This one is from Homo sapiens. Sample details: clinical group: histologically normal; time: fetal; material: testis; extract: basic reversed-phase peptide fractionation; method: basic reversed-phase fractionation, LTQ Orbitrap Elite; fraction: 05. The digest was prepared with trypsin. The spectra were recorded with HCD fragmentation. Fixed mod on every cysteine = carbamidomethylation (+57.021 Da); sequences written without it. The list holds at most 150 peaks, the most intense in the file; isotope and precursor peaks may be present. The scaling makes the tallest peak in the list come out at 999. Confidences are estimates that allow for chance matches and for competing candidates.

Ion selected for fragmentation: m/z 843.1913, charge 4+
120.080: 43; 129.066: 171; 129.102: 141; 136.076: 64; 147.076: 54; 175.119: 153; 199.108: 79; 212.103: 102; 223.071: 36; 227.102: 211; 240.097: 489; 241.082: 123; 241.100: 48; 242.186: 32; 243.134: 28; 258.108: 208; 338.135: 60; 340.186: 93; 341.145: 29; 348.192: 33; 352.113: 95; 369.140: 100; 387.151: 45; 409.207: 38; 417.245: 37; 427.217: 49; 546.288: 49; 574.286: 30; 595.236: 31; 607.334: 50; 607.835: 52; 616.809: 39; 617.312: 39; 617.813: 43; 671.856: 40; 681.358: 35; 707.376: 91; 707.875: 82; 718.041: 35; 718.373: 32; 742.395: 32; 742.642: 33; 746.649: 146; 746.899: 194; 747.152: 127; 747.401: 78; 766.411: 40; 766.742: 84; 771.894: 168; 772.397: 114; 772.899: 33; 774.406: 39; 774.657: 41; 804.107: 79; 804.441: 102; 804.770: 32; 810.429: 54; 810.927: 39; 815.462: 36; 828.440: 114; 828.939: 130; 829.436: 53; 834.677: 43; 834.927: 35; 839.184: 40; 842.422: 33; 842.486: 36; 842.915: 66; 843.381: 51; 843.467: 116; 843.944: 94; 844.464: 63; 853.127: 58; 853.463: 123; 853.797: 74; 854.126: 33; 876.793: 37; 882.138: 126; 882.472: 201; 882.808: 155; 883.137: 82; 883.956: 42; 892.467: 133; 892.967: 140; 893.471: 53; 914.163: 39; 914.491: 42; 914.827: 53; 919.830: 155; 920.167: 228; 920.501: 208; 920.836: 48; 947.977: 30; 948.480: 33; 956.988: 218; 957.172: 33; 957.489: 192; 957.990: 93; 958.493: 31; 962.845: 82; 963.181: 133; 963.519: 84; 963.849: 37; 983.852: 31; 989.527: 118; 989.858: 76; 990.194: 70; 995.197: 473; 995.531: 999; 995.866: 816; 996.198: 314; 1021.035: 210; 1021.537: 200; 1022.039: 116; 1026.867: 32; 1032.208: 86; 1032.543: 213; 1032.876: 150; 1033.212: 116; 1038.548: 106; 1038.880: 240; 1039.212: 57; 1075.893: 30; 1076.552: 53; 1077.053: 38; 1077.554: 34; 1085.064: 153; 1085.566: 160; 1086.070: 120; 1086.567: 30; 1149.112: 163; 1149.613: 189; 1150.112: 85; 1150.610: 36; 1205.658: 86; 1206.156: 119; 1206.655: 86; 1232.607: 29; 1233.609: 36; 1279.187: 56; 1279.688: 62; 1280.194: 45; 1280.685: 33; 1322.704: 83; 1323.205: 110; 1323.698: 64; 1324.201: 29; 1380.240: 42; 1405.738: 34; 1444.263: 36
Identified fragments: 120.08 is imm F | 175.12 is y1 | 199.11 is EP-CO internal | 227.10 is EP internal | 240.10 is b2-H2O | 241.08 is b2-NH3 | 241.10 is b2-H2O M+1 | 242.19 is LK internal | 243.13 is EL internal | 258.11 is b2 | 340.19 is PEL internal | 348.19 is LSF internal | 369.14 is b3-H2O | 387.15 is b3 | 417.25 is y3 | 427.22 is PELS internal | 546.29 is y4 | 574.29 is PELSF internal | 595.24 is b5-H2O | 607.33 is y10(2+) | 607.84 is y10(2+) M+1 | 671.86 is y11(2+) | 707.38 is y12(2+) | 707.88 is y12(2+) M+1 | 746.65 is y25(4+) | 746.90 is y25(4+) M+1 | 747.15 is y25(4+) M+2 | 747.40 is y25(4+) M+3 | 766.41 is y19(3+) | 766.74 is y19(3+) M+1 | 771.89 is y13(2+) | 772.40 is y13(2+) M+1 | 772.90 is y13(2+) M+2 | 804.11 is y20(3+) | 804.44 is y20(3+) M+1 | 804.77 is y20(3+) M+2 | 810.93 is y27(4+) | 828.44 is y14(2+) | 828.94 is y14(2+) M+1 | 829.44 is y14(2+) M+2 | 853.13 is y21(3+) | 853.46 is y21(3+) M+1 | 853.80 is y21(3+) M+2 | 854.13 is y21(3+) M+3 | 882.14 is y22(3+) | 882.47 is y22(3+) M+1 | 882.81 is y22(3+) M+2 | 883.14 is y22(3+) M+3 | 883.96 is y15-NH3(2+) | 892.47 is y15(2+) | 892.97 is y15(2+) M+1 | 893.47 is y15(2+) M+2 | 919.83 is y23(3+) | 920.17 is y23(3+) M+1 | 920.50 is y23(3+) M+2 | 920.84 is y23(3+) M+3 | 947.98 is y16-H2O(2+) | 948.48 is y16-H2O(2+) M+1 | 956.99 is y16(2+) | 957.49 is y16(2+) M+1 | 957.99 is y16(2+) M+2 | 958.49 is y16(2+) M+3 | 962.85 is y24(3+) | 963.18 is y24(3+) M+1 | 963.52 is y24(3+) M+2 | 963.85 is y24(3+) M+3 | 995.20 is y25(3+) | 995.53 is y25(3+) M+1 | 995.87 is y25(3+) M+2 | 996.20 is y25(3+) M+3 | 1021.04 is y17(2+) | 1021.54 is y17(2+) M+1 | 1022.04 is y17(2+) M+2 | 1076.55 is y18-NH3(2+) | 1077.05 is y18-NH3(2+) M+1 | 1077.55 is y18-NH3(2+) M+2 | 1085.06 is y18(2+) | 1085.57 is y18(2+) M+1 | 1086.07 is y18(2+) M+2 | 1086.57 is y18(2+) M+3 | 1149.11 is y19(2+) | 1149.61 is y19(2+) M+1 | 1150.11 is y19(2+) M+2 | 1150.61 is y19(2+) M+3 | 1205.66 is y20(2+) | 1206.16 is y20(2+) M+1 | 1206.66 is y20(2+) M+2 | 1279.19 is y21(2+) | 1279.69 is y21(2+) M+1 | 1280.19 is y21(2+) M+2 | 1280.69 is y21(2+) M+3 | 1322.70 is y22(2+) | 1323.21 is y22(2+) M+1 | 1323.70 is y22(2+) M+2 | 1324.20 is y22(2+) M+3
ID: EQEPELSFLKQKEQLEAEAQALRQELER, secure, 99%
Formula: C145H237N41O51; Monoisotopic mass: 3368.7212 Da; Mass error: +4.4 ppm; Intensity explained: 76%; Cleavages seen: 21 of 27; Protein: Pre-B-cell leukemia transcription factor-interacting protein 1 (PBXIP1, Q96AQ6); Taxon: Homo sapiens; Order not fixed by the main ion series: A19-Q24, L26-E27